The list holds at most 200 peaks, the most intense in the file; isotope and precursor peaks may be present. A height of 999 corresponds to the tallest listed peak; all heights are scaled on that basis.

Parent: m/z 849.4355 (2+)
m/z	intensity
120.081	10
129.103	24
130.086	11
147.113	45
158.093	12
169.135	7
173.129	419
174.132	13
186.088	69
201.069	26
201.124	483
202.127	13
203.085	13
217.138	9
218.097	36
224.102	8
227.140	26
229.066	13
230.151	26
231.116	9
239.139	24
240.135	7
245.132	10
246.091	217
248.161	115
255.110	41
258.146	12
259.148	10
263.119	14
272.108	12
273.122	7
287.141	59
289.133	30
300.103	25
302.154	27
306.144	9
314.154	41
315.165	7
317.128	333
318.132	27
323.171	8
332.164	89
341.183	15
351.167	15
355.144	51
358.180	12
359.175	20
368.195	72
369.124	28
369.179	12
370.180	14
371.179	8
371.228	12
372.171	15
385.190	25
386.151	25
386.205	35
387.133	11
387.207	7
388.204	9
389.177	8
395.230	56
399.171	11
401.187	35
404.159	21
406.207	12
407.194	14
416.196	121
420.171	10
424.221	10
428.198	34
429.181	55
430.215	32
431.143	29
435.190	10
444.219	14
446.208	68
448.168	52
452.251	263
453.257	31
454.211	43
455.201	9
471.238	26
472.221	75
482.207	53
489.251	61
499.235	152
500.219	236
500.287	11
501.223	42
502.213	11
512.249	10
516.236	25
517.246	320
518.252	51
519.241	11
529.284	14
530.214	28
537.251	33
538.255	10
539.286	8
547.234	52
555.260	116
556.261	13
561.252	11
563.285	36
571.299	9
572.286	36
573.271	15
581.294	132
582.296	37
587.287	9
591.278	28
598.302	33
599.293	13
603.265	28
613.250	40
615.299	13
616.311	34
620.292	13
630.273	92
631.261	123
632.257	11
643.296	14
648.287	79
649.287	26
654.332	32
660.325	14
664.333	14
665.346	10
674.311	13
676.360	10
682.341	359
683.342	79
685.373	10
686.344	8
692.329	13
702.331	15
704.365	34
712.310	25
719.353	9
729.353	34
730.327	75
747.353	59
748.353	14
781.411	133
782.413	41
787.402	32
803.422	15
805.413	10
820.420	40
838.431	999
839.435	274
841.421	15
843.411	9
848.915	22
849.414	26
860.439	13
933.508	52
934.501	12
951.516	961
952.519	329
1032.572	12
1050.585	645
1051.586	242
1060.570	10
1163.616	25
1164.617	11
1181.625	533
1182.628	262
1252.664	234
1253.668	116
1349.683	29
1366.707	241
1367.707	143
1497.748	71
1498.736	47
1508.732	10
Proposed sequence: SLMNAMVIGVTEGFTK
Chance of being right: 99%
Chemical formula: C74H124N18O23S2; Precursor mass error: +2.1 ppm; Share of listed intensity explained: 84%; Cleavages seen: 14 of 15; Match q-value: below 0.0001; From protein: Large ribosomal subunit protein uL6 (rplF, Q7MYG6); Protein positions: 70-85; Taxon: Photorhabdus laumondii; Measured neutral mass: 1696.856 Da
What each peak is: y1 +K = 147.113 | y2 +T = 248.161 | y3 +F = 395.230 | y4 +G = 452.251 | y5 +E = 581.294 | y6 +T = 682.341 | y7 +V = 781.411 | y8 +G = 838.431 | y9 +I = 951.516 | y10 +V = 1050.585 | y11 +M = 1181.625 | y12 +A = 1252.664 | y13 +N = 1366.707 | y14 +M = 1497.748 | b2 +SL = 201.124 | b3 +M = 332.164 | b4 +N = 446.208 | b5 +A = 517.246 | b6 +M = 648.287 | b7 +V = 747.353 | b8 +I = 860.439 | y1-H2O = 129.103 | y1-NH3 = 130.086 | y2-H2O = 230.151 | y5-H2O = 563.285 | y6-H2O = 664.333 | y8-H2O = 820.420 | y9-H2O = 933.508 | y10-H2O = 1032.572 | y11-H2O = 1163.616 | y13-NH3 = 1349.683 | b3-H2O = 314.154 | b4-H2O = 428.198 | b4-NH3 = 429.181 | b5-H2O = 499.235 | b5-NH3 = 500.219 | b6-H2O = 630.273 | b6-NH3 = 631.261 | b7-NH3 = 730.327 | b8-NH3 = 843.411 | a2 = 173.129 | a5 = 489.251 | a6 = 620.292 | a7 = 719.353 | int NA-CO = 158.093 | int NA = 186.088 | int AM = 203.085 | int LM-CO = 217.138 | int MN-CO = 218.097 | int MV = 231.116 | int GVT-H2O = 240.135 | int LM = 245.132 | int MN = 246.091 | int GVT = 258.146 | int AMV = 302.154 | int GFT = 306.144 | int MNA = 317.128 | int LMN = 359.175 | int IGVT = 371.228 | int NAMV = 416.196 | int LMNA = 430.215 | int TEGF = 435.190 | int MNAM = 448.168 | imm. F = 120.081 | a2 13C = 174.132 | b2 13C = 202.127 | int MNA 13C = 318.132 | y4 13C = 453.257 | b5-NH3 13C = 501.223 | b5 13C = 518.252 | y5 13C = 582.296 | b6-NH3 13C = 632.257 | b6 13C = 649.287 | y6-H2O 13C = 665.346 | y6 13C = 683.342 | b7 13C = 748.353 | y7 13C = 782.413 | y8 13C = 839.435 | y9-H2O 13C = 934.501 | y9 13C = 952.519 | y10 13C = 1051.586 | y11-H2O 13C = 1164.617 | y11 13C = 1182.628 | y12 13C = 1253.668 | y13 13C = 1367.707 | y14 13C = 1498.736

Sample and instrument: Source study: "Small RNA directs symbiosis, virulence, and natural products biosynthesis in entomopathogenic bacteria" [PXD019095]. The sample was prepared from Photorhabdus laumondii. The peptides come from proteins digested with trypsin. Spectra from Q Exactive.